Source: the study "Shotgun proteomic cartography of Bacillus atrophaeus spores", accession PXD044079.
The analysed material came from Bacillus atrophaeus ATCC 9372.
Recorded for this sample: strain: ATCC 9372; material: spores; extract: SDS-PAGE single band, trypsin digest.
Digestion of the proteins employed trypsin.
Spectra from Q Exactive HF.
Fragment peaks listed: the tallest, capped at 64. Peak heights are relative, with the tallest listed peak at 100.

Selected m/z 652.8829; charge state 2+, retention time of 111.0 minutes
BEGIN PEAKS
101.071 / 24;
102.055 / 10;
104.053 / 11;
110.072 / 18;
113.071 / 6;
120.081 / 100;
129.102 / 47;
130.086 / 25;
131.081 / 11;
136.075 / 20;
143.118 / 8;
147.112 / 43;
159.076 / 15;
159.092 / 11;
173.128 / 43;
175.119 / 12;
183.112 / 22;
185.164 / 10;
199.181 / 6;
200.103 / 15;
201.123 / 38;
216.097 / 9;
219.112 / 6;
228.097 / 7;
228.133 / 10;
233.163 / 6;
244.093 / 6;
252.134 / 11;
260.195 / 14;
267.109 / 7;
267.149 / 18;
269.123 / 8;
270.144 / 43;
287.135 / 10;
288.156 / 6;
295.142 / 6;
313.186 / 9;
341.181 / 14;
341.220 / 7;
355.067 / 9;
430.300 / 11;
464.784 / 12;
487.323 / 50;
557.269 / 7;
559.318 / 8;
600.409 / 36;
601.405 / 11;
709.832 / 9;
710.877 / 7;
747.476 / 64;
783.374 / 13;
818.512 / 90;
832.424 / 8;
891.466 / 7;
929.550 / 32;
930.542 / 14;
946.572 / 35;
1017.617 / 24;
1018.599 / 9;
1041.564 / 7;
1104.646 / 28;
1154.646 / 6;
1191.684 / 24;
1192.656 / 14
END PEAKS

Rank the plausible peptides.
LSSAQAFIGGLLK
Match confidence: firm
Competing matches: none

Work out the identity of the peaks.
147.112 y1 +K; 260.195 y2 +L; 430.300 y4 +GL; 487.323 y5 +G; 600.409 y6 +I; 747.476 y7 +F; 818.512 y8 +A; 946.572 y9 +Q; 1017.617 y10 +A; 1104.646 y11 +S; 1191.684 y12 +S; 201.123 b2 +LS; 288.156 b3 +S; 129.102 y1-H2O; 130.086 y1-NH3; 929.550 y9-NH3; 183.112 b2-H2O; 270.144 b3-H2O; 341.181 b4-H2O; 173.128 a2; 131.081 internal SA-CO; 159.076 internal SA; 200.103 internal AQ; 219.112 internal AF; 228.133 internal IGG; 269.123 internal SAQ-H2O; 287.135 internal SAQ; 341.220 internal IGGL; 101.071 immonium Q; 120.081 immonium F

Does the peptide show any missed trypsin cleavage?
It has none.

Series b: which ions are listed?
b2 and b3.

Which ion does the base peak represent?
The peak at m/z 120.081 belongs to immonium F, i.e. the immonium ion of phenylalanine.